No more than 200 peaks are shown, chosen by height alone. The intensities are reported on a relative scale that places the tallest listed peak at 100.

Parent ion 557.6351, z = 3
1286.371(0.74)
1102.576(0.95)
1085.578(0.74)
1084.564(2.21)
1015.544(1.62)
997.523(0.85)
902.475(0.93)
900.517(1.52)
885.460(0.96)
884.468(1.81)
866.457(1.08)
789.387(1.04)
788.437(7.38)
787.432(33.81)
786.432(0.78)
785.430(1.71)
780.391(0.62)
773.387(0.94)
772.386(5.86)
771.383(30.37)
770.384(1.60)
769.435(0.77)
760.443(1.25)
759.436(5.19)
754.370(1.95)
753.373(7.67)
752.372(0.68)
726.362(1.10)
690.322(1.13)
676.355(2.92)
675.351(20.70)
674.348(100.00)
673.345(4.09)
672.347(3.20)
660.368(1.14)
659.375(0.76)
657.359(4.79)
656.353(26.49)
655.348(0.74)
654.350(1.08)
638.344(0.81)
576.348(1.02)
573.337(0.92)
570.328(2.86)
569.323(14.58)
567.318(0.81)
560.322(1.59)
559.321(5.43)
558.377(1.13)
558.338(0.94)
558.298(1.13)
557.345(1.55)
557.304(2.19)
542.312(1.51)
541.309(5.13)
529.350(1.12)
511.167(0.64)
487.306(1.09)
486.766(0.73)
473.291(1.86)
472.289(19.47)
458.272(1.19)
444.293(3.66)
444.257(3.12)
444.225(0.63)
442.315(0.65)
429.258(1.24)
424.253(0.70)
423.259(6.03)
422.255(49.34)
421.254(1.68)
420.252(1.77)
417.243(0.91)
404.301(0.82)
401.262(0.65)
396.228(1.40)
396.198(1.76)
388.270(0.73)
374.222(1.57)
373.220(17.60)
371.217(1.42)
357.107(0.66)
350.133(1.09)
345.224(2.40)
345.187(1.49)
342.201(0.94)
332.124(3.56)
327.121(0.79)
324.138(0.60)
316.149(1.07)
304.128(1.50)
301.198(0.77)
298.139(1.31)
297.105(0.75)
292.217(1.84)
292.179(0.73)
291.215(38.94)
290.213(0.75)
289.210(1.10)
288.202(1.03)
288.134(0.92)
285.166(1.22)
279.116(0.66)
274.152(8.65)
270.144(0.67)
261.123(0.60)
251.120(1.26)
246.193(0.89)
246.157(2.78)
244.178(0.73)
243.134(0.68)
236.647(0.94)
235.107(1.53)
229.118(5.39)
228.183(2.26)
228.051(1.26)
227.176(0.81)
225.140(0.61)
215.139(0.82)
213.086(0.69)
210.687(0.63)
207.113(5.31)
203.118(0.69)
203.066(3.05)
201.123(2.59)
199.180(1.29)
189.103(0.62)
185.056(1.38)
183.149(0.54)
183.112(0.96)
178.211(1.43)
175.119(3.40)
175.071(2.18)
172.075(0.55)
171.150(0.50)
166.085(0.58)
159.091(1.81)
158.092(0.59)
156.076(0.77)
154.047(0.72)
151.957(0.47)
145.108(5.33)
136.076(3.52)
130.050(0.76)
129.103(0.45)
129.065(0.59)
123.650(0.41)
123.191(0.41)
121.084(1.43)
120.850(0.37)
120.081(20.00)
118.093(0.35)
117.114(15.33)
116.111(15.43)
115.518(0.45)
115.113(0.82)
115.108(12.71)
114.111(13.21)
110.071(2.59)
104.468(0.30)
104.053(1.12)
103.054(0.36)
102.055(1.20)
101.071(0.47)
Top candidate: [+144.1021]-EVVSDLIDSFMK[+144.1021] - 99%
Modifications: an iTRAQ 4-plex tag on the N-terminus and an iTRAQ 4-plex tag on K12 | Chemical formula: C69[13C]6H123N15[15N]2O23S | Theoretical neutral mass: 1669.8840 Da | Error: -0.3 ppm | Cleavages seen: 11 of 11 | Source protein: A-kinase anchor protein 3 (Akap3, O88987) | Residues: 330-341 | Observed mass: 1669.883 Da | Residues whose order the peaks leave open: none
Fragment matches:
674.348: b5
422.255: y2
291.215: y1
787.432: b6
771.383: y5
656.353: y4
675.351: b5+i
120.081: imm. F
472.289: b3
373.220: b2
116.111: reporter
117.114: reporter
569.323: y3
114.111: reporter
115.108: reporter
274.152: b1
753.373: y5-H2O
788.437: b6+i
423.259: y2+i
772.386: y5+i
559.321: b4
229.118: internal DL
145.108: intact tag
207.113: internal SF-CO
759.436: a6
541.309: b4-H2O
657.359: y4+i
444.293: a3
332.124: internal DSF-H2O
203.066: internal SD
676.355: b5+2i
570.328: y3+i
246.157: a1
201.123: internal DL-CO
345.224: a2
1084.564: b9-H2O
175.071: internal SD-CO
754.370: y5-H2O+i
473.291: b3+i
292.217: y1+i
884.468: y6
1015.544: b8
560.322: b4+i
374.222: b2+i
235.107: internal SF
900.517: b7
542.312: b4-H2O+i
121.084: imm. F+i
185.056: internal SD-H2O
298.139: internal SDL-H2O
199.180: internal LI-CO
251.120: internal FM-CO
760.443: a6+i
285.166: y3(2+)
102.055: imm. E
104.053: imm. M
350.133: internal DSF
866.457: y6-H2O
316.149: internal SDL
1102.576: b9
342.201: internal DLI
773.387: y5+2i
115.113: reporter
638.344: y4-H2O
227.176: internal LI
203.118: y2-NH3(2+)
279.116: internal FM

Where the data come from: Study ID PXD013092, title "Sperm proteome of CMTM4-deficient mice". Derived from Mus musculus. Digestion: trypsin. Spectrometer: Q Exactive.